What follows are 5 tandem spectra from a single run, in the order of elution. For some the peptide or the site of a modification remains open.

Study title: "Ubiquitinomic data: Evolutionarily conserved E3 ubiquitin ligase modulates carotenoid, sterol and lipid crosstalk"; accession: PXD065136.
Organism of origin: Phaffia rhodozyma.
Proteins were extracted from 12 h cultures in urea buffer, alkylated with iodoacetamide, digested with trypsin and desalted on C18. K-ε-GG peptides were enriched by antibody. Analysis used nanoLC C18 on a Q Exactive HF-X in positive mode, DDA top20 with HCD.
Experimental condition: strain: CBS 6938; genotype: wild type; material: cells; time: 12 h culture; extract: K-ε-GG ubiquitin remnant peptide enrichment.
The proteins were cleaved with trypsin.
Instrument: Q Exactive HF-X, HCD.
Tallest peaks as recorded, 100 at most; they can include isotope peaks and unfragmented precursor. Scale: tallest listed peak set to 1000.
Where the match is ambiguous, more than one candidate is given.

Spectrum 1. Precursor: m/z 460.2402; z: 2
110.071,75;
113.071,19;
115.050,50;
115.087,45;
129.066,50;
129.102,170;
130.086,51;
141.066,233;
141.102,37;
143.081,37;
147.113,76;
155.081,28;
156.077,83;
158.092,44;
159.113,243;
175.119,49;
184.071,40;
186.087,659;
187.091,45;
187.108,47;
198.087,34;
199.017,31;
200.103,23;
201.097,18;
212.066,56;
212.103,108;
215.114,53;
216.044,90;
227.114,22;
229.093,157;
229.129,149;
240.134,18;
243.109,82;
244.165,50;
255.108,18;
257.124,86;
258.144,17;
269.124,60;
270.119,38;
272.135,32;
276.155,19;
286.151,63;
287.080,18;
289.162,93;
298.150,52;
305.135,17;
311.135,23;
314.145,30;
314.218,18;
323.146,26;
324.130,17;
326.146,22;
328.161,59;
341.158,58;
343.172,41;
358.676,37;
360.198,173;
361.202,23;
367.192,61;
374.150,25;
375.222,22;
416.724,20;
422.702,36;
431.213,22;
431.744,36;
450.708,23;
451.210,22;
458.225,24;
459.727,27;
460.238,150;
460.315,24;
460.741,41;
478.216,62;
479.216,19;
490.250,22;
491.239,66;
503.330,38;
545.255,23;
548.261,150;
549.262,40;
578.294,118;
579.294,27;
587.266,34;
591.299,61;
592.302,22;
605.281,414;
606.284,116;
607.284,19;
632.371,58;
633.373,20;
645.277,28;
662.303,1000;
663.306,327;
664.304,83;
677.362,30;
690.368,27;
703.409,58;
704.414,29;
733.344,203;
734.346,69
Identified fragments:
y1	147.113
y2	276.155
y3	375.222
y4	490.250
y5	605.281
y6++	367.192
y7++	416.724
b2	187.108
b5	545.255
y1-H2O	129.102
y1-NH3	130.086
y2-H2O	258.144
y5-H2O	587.266
y6-NH3++	358.676
a2	159.113
precursor++	460.238
precursor++ iso1	460.741
y5 iso1	606.284
y5 iso2	607.284
Candidate: SVKDDVEK
Assignment confidence: very strong
Also possible: nothing close
Another precursor seems to contribute: GGAAGGGMAGGR/2 at m/z 459.71, with b2 115.050, y1 175.119, b3 186.087, b4 257.124, y3 289.162, b5 314.145, y4 360.198, y5 491.239, y6 548.261, y8 662.303, y9 733.344

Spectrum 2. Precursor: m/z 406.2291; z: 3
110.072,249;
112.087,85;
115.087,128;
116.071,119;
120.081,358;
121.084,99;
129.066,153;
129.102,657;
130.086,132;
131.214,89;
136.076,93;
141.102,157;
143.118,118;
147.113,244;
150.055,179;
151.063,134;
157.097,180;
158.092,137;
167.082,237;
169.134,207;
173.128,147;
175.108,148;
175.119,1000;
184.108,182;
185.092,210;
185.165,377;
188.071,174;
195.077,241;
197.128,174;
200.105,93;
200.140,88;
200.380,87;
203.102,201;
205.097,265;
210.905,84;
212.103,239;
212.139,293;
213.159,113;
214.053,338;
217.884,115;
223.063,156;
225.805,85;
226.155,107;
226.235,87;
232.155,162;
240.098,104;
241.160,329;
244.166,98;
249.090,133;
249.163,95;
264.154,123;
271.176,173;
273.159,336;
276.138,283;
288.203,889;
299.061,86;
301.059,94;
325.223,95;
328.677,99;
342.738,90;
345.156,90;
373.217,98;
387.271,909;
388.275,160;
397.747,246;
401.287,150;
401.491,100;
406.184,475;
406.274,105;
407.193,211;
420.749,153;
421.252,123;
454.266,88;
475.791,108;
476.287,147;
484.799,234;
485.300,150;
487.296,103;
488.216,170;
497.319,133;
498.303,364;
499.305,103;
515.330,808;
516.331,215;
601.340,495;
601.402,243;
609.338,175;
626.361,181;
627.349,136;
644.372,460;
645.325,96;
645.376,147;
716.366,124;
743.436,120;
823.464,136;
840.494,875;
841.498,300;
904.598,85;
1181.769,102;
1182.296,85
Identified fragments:
y1	175.119
y2	288.203
y3	387.271
y4	515.330
y5	644.372
y6	743.436
y7	840.494
y7++	420.749
y8++	484.799
b2	249.090
y1-NH3	158.092
y2-NH3	271.176
y4-H2O	497.319
y4-NH3	498.303
y5-H2O	626.361
y5-NH3	627.349
y7-NH3	823.464
y8-H2O++	475.791
y8-NH3++	476.287
b2-CH4SO	185.092
int KPV	325.223
int KPVE	454.266
imm(R-NH3)	112.087
y3 iso1	388.275
y7++ iso1	421.252
y8++ iso1	485.300
y4-NH3 iso1	499.305
y4 iso1	516.331
y5 iso1	645.376
y7 iso1	841.498
Candidate: TM(ox)KPVEQVLR
Assignment confidence: very strong
Also possible: nothing close

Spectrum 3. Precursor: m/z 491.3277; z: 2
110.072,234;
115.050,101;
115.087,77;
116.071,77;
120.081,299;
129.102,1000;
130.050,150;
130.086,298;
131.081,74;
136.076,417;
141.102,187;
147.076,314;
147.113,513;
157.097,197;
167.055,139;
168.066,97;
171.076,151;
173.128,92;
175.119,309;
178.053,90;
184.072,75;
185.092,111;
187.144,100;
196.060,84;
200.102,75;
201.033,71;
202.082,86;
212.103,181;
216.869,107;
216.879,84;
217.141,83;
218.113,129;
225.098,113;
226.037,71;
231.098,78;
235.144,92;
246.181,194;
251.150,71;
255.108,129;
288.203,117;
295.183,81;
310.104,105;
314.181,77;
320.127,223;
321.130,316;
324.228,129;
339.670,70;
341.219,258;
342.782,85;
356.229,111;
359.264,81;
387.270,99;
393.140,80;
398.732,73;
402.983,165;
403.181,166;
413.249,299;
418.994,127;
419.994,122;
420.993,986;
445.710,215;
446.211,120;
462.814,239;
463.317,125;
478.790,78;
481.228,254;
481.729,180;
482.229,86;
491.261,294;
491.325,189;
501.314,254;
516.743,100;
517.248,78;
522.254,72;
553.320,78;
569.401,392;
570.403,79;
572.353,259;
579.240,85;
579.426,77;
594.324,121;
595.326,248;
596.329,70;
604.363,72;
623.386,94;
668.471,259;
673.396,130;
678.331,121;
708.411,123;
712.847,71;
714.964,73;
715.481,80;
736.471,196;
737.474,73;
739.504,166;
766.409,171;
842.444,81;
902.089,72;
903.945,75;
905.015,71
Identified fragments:
y1	147.113
y2	246.181
y3	359.264
y5	569.401
y6	668.471
y7	739.504
b2	314.181
b3	413.249
b5	623.386
b6	736.471
y1-H2O	129.102
y1-NH3	130.086
precursor++	491.325
y5 iso1	570.403
b6 iso1	737.474
Candidate: K(gg)AVPLLVK
Assignment confidence: very strong
Also possible: nothing close

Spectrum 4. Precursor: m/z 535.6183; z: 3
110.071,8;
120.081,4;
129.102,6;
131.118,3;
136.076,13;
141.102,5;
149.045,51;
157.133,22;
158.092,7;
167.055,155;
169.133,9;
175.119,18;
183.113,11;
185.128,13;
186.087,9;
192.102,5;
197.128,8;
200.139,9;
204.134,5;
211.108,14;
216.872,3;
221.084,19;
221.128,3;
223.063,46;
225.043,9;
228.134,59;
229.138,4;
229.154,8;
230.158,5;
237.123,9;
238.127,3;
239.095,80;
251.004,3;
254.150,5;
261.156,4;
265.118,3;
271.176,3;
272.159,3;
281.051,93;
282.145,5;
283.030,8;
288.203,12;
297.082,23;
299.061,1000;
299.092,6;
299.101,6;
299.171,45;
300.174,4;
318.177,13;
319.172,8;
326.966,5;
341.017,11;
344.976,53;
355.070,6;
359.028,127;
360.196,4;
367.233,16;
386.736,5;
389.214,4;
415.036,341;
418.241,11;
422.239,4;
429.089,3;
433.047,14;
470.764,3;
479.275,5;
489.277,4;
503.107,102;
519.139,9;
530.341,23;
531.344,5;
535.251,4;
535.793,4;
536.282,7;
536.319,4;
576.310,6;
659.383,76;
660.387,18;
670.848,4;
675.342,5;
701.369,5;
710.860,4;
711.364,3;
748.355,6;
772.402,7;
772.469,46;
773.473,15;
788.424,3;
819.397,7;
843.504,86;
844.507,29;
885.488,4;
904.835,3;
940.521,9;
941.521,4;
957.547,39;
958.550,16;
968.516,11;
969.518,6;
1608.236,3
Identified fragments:
y1	175.119
y3	319.172
y4	418.241
y5	489.277
y6	576.310
y8	748.355
y9	819.397
y13++	710.860
b2	185.128
y1-NH3	158.092
a2	157.133
imm(Y)	136.076
y13++ iso1	711.364
Candidate: ALPVYK(gg)AGDSAVGSR
Assignment confidence: weak
Also possible: nothing close

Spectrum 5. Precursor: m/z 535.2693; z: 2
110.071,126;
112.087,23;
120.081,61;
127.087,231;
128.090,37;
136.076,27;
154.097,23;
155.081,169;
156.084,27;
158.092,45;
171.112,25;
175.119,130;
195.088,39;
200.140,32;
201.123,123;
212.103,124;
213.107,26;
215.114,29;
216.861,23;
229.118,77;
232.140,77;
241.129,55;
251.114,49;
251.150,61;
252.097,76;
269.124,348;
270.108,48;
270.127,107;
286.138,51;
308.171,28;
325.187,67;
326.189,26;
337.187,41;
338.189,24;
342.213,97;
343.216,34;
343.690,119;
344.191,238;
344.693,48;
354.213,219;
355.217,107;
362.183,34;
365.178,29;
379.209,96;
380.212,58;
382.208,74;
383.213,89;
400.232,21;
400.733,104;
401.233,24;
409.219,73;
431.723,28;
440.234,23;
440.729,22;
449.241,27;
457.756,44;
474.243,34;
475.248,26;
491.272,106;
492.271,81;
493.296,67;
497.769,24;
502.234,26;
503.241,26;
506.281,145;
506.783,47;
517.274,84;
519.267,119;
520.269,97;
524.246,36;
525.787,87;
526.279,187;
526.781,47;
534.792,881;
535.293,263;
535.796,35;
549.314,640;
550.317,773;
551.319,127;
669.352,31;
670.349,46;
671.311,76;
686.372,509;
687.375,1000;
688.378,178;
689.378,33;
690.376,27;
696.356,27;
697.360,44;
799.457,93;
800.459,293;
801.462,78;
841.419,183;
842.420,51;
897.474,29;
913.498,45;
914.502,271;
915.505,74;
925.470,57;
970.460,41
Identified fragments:
y1	175.119
y3	409.219
y4	524.246
y5	671.311
y7	841.419
y8	970.460
b2	229.118
b3	286.138
y1-NH3	158.092
a2	201.123
imm(R-NH3)	112.087
imm(F)	120.081
imm(Y)	136.076
y7 iso1	842.420
Candidate: VEGLFDYAR
Assignment confidence: strong
Also possible: nothing close